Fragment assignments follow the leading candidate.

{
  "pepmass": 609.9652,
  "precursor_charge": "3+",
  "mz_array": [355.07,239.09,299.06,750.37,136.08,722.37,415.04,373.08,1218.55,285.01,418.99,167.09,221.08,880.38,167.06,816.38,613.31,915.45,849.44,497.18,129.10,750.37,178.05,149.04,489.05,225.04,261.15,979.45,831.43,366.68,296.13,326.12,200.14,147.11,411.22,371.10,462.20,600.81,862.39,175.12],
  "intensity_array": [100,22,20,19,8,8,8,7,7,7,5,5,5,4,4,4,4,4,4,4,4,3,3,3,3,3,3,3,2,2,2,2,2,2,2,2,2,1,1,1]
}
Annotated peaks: 129.10 [y1-H2O+], 147.11 [y1+], 167.09 [a1+], 261.15 [y2+], 296.13 [b2+], 366.68 [b6-H2O++], 613.31 [b5+], 722.37 [a6+], 750.37 [b6+], 816.38 [y8-CH4SO+], 831.43 [b7-H2O+], 849.44 [b7+], 880.38 [y8+], 915.45 [y9-CH4SO+], 979.45 [y9+]
Shortlist:
* H[Carbamidomethyl]TIFGHVVSGM[Oxidation]DNVNK (20%)
* [Carbamidomethyl]-HTIFGHVVSGM[Oxidation]DNVNK (20%)
Too few site-determining ions to place the modification firmly.
Neutral mass: 1826.874 Da

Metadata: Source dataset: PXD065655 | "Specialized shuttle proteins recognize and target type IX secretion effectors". This sample is of Flavobacterium johnsoniae origin. The sample: strain: CJ1827 (streptomycin-resistant derivative of ATCC 17061); material: cell lysate; medium: Casitone Yeast Extract (CYE); extract: anti-GFP co-immunoprecipitation after DSSO cross-linking. Digestion enzyme: trypsin. Acquisition instrument: Q Exactive Plus. These are deconvoluted peaks, so an ion of higher charge, the precursor included, can appear at its 1+ m/z.